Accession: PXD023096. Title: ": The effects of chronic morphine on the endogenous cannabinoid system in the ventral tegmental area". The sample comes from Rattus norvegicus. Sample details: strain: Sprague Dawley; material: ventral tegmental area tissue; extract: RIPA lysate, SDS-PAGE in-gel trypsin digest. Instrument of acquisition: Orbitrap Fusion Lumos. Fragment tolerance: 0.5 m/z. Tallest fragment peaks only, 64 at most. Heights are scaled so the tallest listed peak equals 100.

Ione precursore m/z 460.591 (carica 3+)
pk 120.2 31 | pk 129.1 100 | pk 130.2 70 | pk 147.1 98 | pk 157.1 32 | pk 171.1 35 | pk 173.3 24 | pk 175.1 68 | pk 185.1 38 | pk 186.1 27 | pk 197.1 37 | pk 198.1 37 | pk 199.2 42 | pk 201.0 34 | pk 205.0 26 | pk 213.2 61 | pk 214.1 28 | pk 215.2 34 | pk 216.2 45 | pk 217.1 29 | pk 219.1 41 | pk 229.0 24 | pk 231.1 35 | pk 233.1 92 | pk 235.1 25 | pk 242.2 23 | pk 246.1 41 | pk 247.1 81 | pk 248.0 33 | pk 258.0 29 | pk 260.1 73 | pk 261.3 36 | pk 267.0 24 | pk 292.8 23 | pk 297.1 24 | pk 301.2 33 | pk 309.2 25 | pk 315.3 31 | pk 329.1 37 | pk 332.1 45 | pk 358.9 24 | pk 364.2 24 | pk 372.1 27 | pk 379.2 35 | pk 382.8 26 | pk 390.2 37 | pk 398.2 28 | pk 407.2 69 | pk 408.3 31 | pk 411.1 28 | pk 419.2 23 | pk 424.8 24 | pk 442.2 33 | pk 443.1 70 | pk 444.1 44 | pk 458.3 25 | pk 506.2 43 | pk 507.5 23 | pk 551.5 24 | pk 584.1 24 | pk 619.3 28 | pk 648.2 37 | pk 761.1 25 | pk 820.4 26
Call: M(ox)NKEEILVFIK (near certain, 99%)
Molecular formula: C63H106N14O18S | From protein: Geranylgeranyl transferase type-2 subunit beta (Rabggtb, Q08603) | Location: 66-76 | Precursor neutral mass: 1378.751 Da | Order not fixed by the main ion series: M1-K3
Fragment assignments:
m/z 120.2: Imm-F
m/z 129.1: y1-H2O
m/z 147.1: y1
m/z 242.2: y2-H2O
m/z 260.1: y2
m/z 372.1: b3-H2O or b6-H2O++
m/z 390.2: b3
m/z 407.2: y3
m/z 506.2: y4
m/z 619.3: y5
m/z 648.2: b5